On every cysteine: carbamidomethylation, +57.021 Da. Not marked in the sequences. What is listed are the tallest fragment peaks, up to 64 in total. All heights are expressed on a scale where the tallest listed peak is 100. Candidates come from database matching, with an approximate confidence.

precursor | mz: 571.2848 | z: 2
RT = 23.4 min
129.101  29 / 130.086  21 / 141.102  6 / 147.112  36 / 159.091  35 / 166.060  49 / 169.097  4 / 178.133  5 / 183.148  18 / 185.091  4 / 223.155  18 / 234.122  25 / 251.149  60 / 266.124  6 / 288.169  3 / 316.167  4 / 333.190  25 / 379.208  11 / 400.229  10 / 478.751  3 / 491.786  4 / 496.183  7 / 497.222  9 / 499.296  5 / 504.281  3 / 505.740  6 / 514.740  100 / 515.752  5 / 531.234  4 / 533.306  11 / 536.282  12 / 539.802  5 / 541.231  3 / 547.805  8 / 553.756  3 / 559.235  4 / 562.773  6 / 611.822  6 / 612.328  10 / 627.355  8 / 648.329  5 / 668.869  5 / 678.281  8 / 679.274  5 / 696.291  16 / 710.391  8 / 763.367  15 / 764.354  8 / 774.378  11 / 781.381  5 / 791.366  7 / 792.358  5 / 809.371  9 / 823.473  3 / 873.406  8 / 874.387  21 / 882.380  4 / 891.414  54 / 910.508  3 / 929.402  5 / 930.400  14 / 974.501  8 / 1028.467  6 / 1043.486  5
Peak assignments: y8²⁺ = 514.740, b2 = 251.149, y7 = 891.414, y1 = 147.112, imm. W = 159.091, y1-H2O = 129.101, y2 = 333.190, y1-NH3 = 130.086, y7-NH3 = 874.387, a2 = 223.155, b6 = 696.291, b3 = 379.208, y4 = 533.306, b7 = 809.371, b6-H2O = 678.281, y7-H2O = 873.406, b7-H2O = 791.366, internal HQ = 266.124, y8 = 1028.467, parent-NH3²⁺ = 562.773, y8-H2O²⁺ = 505.740, y5 = 648.329, a7 = 781.381, y2-NH3 = 316.167
ID: IHQDDSLWK
Certainty: 0.99
Modified residues: none
Theoretical neutral mass: 1140.5564 Da
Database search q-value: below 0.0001
From protein: Condensin complex subunit 1 (dpy-28, Q9U2M1)
Position in protein: 919-927
Taxon: Caenorhabditis elegans
Neutral mass: 1140.555 Da
Residues whose order the peaks leave open: none

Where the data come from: The sample material stems from Caenorhabditis elegans. Conditions of this sample: material: embryos; treatment: heat stress (26 °C); extract: GFP-Trap immunoprecipitation. The proteins had been digested by trypsin. How were the spectra acquired? On Orbitrap Exploris 480, using HCD.